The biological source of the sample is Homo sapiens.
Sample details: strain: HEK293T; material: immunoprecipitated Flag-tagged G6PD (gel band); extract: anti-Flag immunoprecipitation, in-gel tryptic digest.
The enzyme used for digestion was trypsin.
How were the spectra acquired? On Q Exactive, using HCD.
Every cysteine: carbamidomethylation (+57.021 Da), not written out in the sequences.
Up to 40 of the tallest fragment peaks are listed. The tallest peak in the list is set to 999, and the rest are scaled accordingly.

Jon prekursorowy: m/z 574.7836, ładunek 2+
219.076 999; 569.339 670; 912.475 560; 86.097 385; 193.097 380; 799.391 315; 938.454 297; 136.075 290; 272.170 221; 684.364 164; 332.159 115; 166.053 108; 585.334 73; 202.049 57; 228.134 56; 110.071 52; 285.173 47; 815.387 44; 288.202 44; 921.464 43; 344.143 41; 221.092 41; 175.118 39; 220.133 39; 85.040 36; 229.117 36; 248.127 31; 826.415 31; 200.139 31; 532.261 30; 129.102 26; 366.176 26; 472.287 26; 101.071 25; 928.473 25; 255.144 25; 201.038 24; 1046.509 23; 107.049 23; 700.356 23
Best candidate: not identified